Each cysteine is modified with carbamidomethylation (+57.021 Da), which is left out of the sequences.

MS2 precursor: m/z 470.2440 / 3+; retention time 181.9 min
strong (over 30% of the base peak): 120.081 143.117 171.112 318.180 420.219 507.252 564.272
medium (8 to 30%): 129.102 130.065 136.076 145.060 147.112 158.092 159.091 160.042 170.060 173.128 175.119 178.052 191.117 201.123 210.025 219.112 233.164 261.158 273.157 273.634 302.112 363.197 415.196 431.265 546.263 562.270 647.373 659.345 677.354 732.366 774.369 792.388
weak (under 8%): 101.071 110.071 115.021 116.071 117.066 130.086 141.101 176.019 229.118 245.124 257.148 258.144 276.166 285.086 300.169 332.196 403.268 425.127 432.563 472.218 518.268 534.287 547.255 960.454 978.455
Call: VAFLWDLGSGSTR, 0.99
Molecular formula: C64H97N17O19; Monoisotopic mass: 1407.7147 Da; Share of listed intensity explained: 76%; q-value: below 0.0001; Order not fixed by the main ion series: V1-A2
Matched peaks: 117.066 is int GS-CO, 120.081 is Imm-F, 143.117 is a2, 145.060 is int GS, 158.092 is y1-NH3, 159.091 is Imm-W, 171.112 is b2, 175.119 is y1, 191.117 is int AF-CO, 201.123 is int DL-CO, 219.112 is int AF, 229.118 is int DL, 233.164 is int FL-CO, 245.124 is y5-H2O²⁺, 258.144 is int LGS, 261.158 is int FL, 273.634 is y6-H2O²⁺, 276.166 is y2, 300.169 is b3-H2O, 302.112 is int WD, 318.180 is b3, 332.196 is int AFL, 363.197 is y3, 403.268 is a4, 415.196 is int LWD, 420.219 is y4, 431.265 is b4, 472.218 is int WDLG, 507.252 is y5, 546.263 is y6-H2O, 564.272 is y6, 659.345 is y7-H2O, 677.354 is y7, 732.366 is b6, 774.369 is y8-H2O, 792.388 is y8, 960.454 is y9-H2O, 978.455 is y9

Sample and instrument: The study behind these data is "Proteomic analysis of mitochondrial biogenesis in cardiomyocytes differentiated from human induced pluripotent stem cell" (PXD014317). The study's record names Homo sapiens and Mus musculus. Sample details: material: iPSC-derived cardiomyocytes; time: day 105 of differentiation; extract: mitochondria-enriched protein extract. Protease for the digest: trypsin. Note that the instrument was Q Exactive.